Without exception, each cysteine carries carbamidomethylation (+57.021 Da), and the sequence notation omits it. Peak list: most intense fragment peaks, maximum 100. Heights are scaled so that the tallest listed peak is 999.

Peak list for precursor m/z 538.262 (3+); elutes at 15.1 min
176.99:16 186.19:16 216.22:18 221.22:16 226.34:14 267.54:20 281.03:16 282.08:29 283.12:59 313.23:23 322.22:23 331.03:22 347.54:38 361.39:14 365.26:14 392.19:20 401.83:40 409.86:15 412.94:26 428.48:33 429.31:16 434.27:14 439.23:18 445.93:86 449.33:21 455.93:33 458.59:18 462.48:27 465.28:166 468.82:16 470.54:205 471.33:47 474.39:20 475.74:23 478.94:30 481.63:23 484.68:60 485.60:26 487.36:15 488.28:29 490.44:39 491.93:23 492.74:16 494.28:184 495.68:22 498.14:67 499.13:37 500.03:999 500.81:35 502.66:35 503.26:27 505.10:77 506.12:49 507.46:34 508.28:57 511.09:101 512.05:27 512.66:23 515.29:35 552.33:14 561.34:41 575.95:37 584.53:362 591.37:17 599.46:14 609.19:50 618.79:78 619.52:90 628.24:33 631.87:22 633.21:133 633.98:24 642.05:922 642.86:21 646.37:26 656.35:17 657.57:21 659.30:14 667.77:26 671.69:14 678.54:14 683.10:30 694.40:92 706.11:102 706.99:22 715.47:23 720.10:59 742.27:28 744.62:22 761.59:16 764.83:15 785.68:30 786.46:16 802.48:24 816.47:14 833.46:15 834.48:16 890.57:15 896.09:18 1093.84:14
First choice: DSKDS(fo)LHANTANRR - fairly high, 85%
Modifications: formylation on S5; Elemental formula: C63H105N25O25; Explained intensity: 54%; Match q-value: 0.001; Measured neutral mass: 1611.764 Da
Fragment assignments: 401.83 (y7²⁺) | 445.93 (b4) | 465.28 (y12-H2O³⁺ or y12-NH3³⁺) | 470.54 (y8²⁺) | 494.28 (y13-H2O³⁺ or y13-NH3³⁺) | 500.03 (y13³⁺) | 561.34 (b5) | 584.53 (y10²⁺) | 642.05 (y11²⁺ or b12²⁺) | 706.11 (y12²⁺) | 802.48 (y7)

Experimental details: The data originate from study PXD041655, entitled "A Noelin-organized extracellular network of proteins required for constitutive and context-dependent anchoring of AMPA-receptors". Species in the dataset: Mus musculus and Rattus norvegicus. Recorded for this sample: method: Orbitrap Elite, nanoLC-MS/MS, CID top-10, positive; genotype: wild type; treatment: affinity purification with anti-GluA1-4 antibody mix. Cleaved with trypsin. Fragmentation mode: CID. Fragment masses are of low resolution, good to about 0.5 m/z.